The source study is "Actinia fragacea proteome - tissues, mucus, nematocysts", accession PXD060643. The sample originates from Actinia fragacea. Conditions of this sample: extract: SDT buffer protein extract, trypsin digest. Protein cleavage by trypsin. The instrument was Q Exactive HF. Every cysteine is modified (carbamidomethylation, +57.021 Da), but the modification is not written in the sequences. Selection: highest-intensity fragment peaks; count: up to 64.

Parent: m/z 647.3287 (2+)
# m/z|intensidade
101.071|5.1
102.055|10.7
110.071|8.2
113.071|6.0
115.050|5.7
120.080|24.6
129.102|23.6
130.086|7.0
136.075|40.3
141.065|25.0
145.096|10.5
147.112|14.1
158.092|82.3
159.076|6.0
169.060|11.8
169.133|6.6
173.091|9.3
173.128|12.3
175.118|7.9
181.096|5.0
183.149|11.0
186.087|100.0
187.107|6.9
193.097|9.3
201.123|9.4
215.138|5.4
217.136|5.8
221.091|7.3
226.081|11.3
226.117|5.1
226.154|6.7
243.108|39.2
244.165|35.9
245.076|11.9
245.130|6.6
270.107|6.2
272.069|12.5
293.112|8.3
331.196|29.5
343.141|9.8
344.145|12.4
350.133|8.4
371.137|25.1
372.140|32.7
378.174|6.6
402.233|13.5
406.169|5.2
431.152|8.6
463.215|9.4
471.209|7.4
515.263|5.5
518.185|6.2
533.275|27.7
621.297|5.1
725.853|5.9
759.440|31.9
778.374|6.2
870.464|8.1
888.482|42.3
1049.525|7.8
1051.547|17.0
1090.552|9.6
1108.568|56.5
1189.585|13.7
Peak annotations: 147.112 y1 +K, 244.165 y2 +P, 331.196 y3 +S, 402.233 y4 +A, 533.275 y5 +M, 759.440 y7 +II, 888.482 y8 +E, 1051.547 y9 +Y, 1108.568 y10 +G, 186.087 b2 +NA, 243.108 b3 +G, 406.169 b4 +Y, 129.102 y1-H2O, 130.086 y1-NH3, 226.154 y2-H2O, 515.263 y5-H2O, 870.464 y8-H2O, 1090.552 y10-H2O, 169.060 b2-NH3, 226.081 b3-NH3, 518.185 b5-NH3, 158.092 a2, 378.174 a4, 141.065 int AS-H2O, 159.076 int AS, 193.097 int GY-CO, 217.136 int IM-CO, 221.091 int GY, 245.130 int IM, 293.112 int YE, 350.133 int GYE, 463.215 int GYEI, 102.055 immonium E, 136.075 immonium Y
Potential peptides:
1. NAGYEIIMASPK | 99%
Chemical formula: C57H92N14O18S
Precursor mass error: -0.5 ppm
Matched intensity: 71%
Bonds covered: 9 of 11
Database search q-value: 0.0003
Order not shown by the fragments: N1-A2